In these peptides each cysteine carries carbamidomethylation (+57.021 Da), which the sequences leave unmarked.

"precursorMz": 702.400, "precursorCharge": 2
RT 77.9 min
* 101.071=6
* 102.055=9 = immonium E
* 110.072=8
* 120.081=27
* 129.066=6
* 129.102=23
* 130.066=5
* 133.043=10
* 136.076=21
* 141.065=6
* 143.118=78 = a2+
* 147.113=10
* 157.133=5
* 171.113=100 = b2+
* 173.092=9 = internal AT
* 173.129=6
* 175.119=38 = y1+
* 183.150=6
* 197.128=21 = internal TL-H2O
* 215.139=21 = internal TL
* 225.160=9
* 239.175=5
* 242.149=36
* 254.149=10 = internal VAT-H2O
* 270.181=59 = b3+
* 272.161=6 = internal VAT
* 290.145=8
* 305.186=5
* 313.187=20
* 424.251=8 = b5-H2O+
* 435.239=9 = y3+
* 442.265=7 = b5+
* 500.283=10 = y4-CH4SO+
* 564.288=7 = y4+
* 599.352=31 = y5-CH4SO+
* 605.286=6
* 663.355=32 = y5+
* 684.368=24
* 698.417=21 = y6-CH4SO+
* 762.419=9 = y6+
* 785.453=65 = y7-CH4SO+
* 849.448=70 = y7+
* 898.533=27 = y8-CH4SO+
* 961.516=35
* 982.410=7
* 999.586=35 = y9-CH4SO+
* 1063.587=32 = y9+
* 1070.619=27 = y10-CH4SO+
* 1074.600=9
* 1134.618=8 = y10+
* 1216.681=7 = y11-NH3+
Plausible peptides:
1. GIVATLSVVELM(+15.99)R (prob. 99%)
Modifications: oxidation on M12 | Elemental formula: C61H110N16O19S | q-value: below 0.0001 | Order taken from the database: G1-I2, L11-M12

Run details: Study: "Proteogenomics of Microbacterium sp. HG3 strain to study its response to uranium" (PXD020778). This one is from Microbacterium sp. Sample conditions: strain: HG3. Proteins were digested with trypsin. The experiment used Q Exactive HF as its mass spectrometer.